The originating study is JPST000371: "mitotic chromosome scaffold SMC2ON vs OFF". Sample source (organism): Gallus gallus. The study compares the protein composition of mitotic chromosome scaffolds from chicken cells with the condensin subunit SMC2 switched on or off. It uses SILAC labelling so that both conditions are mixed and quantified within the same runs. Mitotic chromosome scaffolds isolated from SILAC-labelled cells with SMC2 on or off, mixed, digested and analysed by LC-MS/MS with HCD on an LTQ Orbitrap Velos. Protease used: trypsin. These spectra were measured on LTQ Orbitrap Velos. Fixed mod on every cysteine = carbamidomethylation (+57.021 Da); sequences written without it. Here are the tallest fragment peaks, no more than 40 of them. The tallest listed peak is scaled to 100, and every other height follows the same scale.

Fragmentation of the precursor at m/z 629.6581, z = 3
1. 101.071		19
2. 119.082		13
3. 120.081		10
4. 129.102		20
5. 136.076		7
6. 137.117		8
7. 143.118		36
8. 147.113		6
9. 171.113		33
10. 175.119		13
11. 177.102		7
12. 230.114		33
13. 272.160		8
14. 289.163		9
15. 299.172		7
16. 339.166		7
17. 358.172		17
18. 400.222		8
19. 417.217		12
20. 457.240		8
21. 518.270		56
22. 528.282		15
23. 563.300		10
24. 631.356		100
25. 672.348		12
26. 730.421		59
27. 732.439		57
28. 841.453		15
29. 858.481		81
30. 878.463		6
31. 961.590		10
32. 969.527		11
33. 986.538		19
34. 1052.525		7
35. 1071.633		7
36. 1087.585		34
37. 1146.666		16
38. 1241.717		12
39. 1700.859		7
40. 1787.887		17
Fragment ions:
y15: 1787.887
y1-H2O: 137.117
y14: 1700.859
Match: VSDEVLK[Label:13C(6)15N(2)]GDENK[Label:13C(6)15N(2)]CIEK[Label:13C(6)15N(2)]
Match probability: 0.35
Precursor neutral mass: 1885.952 Da